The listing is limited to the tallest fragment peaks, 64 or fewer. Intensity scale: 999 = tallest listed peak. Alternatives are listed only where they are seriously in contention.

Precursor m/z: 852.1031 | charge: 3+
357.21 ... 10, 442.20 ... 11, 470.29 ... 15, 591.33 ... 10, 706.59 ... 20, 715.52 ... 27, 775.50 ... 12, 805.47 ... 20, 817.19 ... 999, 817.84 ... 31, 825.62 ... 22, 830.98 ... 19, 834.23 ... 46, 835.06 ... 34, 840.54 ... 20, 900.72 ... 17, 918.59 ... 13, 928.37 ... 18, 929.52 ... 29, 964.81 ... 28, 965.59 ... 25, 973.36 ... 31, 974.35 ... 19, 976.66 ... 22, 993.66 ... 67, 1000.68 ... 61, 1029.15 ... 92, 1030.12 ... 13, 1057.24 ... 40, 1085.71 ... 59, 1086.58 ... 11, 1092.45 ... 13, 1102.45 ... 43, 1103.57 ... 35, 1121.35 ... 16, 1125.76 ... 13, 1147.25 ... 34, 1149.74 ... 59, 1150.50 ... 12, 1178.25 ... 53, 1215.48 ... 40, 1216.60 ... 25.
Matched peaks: 805.47 -> y7; 993.66 -> y18++; 1029.15 -> y19++; 1085.71 -> y20++; 1147.25 -> b22++; 1178.25 -> y22++
Suggested sequence: AQNAIAGEGMGISH[+57.0215]ELITLEISSR
Confidence: 30%
Lower-ranked matches: AQNAIAGEGM[+57.0215]GISHELITLEISSR (25%); AQNAIAGEGMGISHE[+57.0215]LITLEISSR (10%); AQNAIAGE[+57.0215]GMGISHELITLEISSR (10%)
Localization is not certain.
Neutral mass: 2553.287 Da

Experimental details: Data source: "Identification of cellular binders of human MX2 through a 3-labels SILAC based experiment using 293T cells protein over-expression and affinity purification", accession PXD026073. The origin of the sample is Homo sapiens. Sample conditions: strain: 293T; material: cell lysate; extract: streptavidin affinity purification. Proteolysis was carried out with trypsin. The instrument was LTQ Orbitrap Velos. MS2 resolution: low (0.5 m/z tolerance).